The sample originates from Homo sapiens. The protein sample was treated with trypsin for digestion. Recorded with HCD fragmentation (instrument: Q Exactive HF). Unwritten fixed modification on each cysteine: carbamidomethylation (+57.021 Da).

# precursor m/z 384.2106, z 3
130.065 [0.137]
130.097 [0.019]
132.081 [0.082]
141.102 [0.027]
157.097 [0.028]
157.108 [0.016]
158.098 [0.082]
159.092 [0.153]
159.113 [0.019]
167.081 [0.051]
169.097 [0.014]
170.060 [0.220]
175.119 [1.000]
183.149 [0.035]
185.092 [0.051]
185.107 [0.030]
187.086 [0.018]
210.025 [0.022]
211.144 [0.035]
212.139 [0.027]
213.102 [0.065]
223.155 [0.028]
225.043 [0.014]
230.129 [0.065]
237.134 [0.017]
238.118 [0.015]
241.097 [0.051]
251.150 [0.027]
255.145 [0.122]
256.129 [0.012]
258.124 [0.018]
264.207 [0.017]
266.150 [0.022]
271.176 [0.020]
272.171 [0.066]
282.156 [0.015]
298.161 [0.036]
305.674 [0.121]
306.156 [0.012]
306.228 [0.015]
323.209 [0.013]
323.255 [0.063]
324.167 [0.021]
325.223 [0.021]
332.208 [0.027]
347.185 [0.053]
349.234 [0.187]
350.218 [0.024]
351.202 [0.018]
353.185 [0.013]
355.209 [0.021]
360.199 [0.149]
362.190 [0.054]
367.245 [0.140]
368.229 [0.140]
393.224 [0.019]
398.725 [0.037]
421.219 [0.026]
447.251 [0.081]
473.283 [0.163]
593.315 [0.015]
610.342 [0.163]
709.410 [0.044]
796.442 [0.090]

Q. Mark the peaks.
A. {"175.119": "y1 +R", "360.199": "y3 +GQ", "473.283": "y4 +I", "610.342": "y5 +H", "305.674": "y5^2", "709.410": "y6 +V", "355.209": "y6^2", "796.442": "y7 +S", "398.725": "y7^2", "266.150": "y7^3", "447.251": "y8^2 +P", "258.124": "b2 +WA", "157.108": "y1-H2O", "593.315": "y5-NH3", "230.129": "a2", "141.102": "internal AP-CO", "157.097": "internal PS-CO", "167.081": "internal PS-H2O", "169.097": "internal AP", "185.092": "internal PS", "223.155": "internal HI-CO", "237.134": "internal VH", "238.118": "internal APS-H2O", "251.150": "internal HI", "256.129": "internal APS", "306.156": "internal SVH-H2O", "324.167": "internal SVH", "350.218": "internal VHI", "421.219": "internal PSVH", "159.092": "W immonium"}

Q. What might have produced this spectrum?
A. WAPSVHIGQR
Chance of being right: 0.99